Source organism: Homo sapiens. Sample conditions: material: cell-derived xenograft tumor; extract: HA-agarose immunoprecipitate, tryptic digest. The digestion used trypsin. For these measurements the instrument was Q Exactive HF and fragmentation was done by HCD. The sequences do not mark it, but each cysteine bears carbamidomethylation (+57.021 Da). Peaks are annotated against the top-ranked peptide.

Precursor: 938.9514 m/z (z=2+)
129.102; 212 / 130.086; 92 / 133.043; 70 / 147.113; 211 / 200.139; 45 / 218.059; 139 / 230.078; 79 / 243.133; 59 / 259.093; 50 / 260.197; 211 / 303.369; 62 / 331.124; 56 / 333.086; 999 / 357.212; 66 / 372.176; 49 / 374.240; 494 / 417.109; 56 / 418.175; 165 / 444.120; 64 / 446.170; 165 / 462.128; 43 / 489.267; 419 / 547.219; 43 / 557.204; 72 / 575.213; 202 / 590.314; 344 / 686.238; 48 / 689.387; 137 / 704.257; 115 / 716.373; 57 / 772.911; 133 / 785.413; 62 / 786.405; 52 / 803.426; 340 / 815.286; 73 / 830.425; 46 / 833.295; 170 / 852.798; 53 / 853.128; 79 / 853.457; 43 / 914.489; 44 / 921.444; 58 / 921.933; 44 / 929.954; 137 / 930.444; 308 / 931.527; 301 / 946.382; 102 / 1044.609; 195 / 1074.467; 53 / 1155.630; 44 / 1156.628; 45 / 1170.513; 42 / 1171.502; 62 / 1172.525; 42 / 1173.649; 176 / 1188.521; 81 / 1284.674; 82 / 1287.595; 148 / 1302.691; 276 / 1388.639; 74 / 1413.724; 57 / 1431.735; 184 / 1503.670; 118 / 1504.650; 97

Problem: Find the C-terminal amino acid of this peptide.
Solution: K, lysine.

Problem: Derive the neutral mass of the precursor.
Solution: Neutral mass: 1875.888 Da; formula: (m/z − 1.00728) × 2.

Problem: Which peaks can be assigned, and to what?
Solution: 147.113 -> y1 +K, 260.197 -> y2 +L, 374.240 -> y3 +N, 489.267 -> y4 +N[+0.9840], 590.314 -> y5 +T, 689.387 -> y6 +V, 803.426 -> y7 +N, 931.527 -> y8 +K, 1044.609 -> y9 +L, 1173.649 -> y10 +E, 1302.691 -> y11 +E, 1431.735 -> y12 +E, 716.373 -> y12^2+, 772.911 -> y13^2+ +L, 830.425 -> y14^2+ +D, 218.059 -> b2 +CG, 333.086 -> b3 +D, 446.170 -> b4 +L, 575.213 -> b5 +E, 704.257 -> b6 +E, 833.295 -> b7 +E, 946.382 -> b8 +L, 1188.521 -> b10 +KN, 1287.595 -> b11 +V, 1388.639 -> b12 +T, 1503.670 -> b13 +N[+0.9840], 129.102 -> y1-H2O, 130.086 -> y1-NH3, 357.212 -> y3-NH3, 785.413 -> y7-H2O, 786.405 -> y7-NH3, 914.489 -> y8-NH3, 1155.630 -> y10-H2O, 1156.628 -> y10-NH3, 1284.674 -> y11-H2O, 1413.724 -> y12-H2O, 557.204 -> b5-H2O, 815.286 -> b7-H2O, 1170.513 -> b10-H2O, 1171.502 -> b10-NH3, 133.043 -> a1, 418.175 -> a4, 547.219 -> a5, 929.954 -> precursor-H2O^2+, 930.444 -> precursor-NH3^2+, 230.078 -> N[+0.9840]N internal, 243.133 -> LE internal, 259.093 -> EE internal, 331.124 -> TN[+0.9840]N internal, 372.176 -> LEE internal

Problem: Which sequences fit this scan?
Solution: {"CGDLEEELKNVTN[+0.9840]NLK": 0.95}

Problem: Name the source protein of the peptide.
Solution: Tropomyosin alpha-4 chain (TPM4, P67936), residues 154 to 169.

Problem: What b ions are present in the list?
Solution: b2, b3, b4, b5, b6, b7, b8, b10, b11, b12 and b13.

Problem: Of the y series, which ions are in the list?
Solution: y1, y2, y3, y4, y5, y6, y7, y8, y9, y10, y11, y12, y13 and y14.

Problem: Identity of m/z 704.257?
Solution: m/z 704.257 is assigned as b6, that is, the first 6 residues (CGDLEE), charge 1+.